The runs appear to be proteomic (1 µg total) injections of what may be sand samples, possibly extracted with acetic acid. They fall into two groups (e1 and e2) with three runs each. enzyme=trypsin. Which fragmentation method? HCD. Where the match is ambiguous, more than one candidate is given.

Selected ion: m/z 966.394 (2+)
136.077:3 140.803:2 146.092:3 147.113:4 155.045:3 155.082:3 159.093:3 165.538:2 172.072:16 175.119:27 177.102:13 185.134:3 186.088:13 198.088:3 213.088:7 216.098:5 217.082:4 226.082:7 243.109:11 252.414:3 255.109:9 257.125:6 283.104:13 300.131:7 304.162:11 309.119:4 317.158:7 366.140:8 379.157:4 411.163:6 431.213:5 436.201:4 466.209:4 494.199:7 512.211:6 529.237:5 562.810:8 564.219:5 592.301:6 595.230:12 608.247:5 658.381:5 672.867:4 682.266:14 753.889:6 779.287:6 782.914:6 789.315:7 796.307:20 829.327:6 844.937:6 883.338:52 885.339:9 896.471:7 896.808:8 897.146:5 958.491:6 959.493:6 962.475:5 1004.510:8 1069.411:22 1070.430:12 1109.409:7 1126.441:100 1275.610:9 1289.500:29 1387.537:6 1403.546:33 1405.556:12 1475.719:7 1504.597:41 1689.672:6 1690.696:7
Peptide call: GNAGQTNYGWSNSC(+57.02)MER (confidence 0.99)
PTMs: carbamidomethylation on C14; Monoisotopic mass: 1930.7686 Da; Backbone bonds with an ion: 14 of 16; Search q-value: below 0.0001
Ions assigned:
1126.441,y9
883.338,y7
1504.597,y12
1403.546,y11
1289.500,y10
175.119,y1
1069.411,y8
796.307,y6
172.072,b2
682.266,y5
283.104,b4-NH3
186.088,int NA
595.230,y4
243.109,b3
304.162,y2
1109.409,y9-NH3
789.315,b8-NH3
226.082,b3-NH3
300.131,b4
779.287,y6-NH3
1689.672,y14
257.125,int AGQ
512.211,b6-NH3
411.163,b5-NH3
216.098,int TN
529.237,b6
155.045,b2-NH3
136.077,imm(Y)
198.088,int TN-H2O
159.093,imm(W)